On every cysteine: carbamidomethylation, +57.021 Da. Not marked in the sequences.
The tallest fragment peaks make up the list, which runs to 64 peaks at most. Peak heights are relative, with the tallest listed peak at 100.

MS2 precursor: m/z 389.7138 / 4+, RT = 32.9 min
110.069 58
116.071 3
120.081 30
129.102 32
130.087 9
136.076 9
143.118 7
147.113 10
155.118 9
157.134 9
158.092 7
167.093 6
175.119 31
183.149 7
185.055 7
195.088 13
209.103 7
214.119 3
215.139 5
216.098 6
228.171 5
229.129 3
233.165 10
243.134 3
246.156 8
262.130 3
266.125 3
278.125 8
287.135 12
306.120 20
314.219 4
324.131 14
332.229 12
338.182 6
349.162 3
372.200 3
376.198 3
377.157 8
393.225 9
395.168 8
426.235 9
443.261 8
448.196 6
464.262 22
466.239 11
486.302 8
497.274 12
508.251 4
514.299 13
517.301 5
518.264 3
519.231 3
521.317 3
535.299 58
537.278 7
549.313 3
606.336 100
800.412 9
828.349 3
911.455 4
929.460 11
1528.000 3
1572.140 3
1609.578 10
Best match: KVSQAIEGHAAAFAR
Confidence in the match: near certain, 99%
PTMs: none | Elemental formula: C68H110N22O20 | Backbone bonds with an ion: 12 of 14 | Protein match: Clathrin heavy chain (A0A3Q0KQD5) | Location: 190-204 | Observed mass: 1554.826 Da
What each peak is:
110.069	H immonium
120.081	F immonium
158.092	y1-NH3
167.093	GH-CO internal
175.119	y1
195.088	GH internal
209.103	HA internal
214.119	AAA internal
215.139	IE-CO internal
216.098	SQ internal
228.171	b2
229.129	y2-NH3
243.134	IE internal
246.156	y2
266.125	GHA internal
287.135	SQA internal
306.120	EGH-H2O internal
324.131	EGH internal
372.200	y7++
376.198	y3-NH3
393.225	y3
395.168	EGHA internal
426.235	b4-NH3
443.261	b4
464.262	y4
486.302	a5
497.274	b5-NH3
514.299	b5
535.299	y5
606.336	y6
800.412	y8
911.455	y9-H2O
929.460	y9

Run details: Sampled organism(s): Schistosoma mansoni. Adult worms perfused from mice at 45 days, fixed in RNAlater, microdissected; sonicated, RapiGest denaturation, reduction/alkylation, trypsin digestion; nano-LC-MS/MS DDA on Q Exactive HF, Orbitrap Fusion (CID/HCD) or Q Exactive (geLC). Sample details: material: esophageal fragment; time: adult, 45 days after mouse infection. Peptides were generated by digestion with trypsin.